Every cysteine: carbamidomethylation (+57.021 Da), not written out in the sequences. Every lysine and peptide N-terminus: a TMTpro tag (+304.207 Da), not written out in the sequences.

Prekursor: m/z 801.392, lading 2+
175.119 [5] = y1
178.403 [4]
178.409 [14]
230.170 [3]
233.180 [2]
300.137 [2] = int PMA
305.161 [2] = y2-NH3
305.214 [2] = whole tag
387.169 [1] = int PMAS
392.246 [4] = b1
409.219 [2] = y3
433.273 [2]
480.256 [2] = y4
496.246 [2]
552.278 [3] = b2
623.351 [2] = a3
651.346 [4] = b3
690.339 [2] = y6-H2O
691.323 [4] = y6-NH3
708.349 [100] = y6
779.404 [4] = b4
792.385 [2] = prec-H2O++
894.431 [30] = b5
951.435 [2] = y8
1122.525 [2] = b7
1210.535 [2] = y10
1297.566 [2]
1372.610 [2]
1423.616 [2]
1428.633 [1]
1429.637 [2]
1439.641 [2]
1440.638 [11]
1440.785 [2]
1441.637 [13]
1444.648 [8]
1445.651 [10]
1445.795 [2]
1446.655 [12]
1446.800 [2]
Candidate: SCVQDPMASFR, 0.99
PTMs: only the fixed ones
Chemical formula: C61[13C]7H109N17[15N]2O21S2
Share of listed intensity explained: 65%
Cleavages seen: 8 of 10
Observed mass: 1600.769 Da

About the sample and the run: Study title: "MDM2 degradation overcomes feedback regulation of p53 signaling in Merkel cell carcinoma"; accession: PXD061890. Species sampled: Homo sapiens. The digest was prepared with trypsin. Instrument: Orbitrap Fusion Lumos (fragmentation by HCD).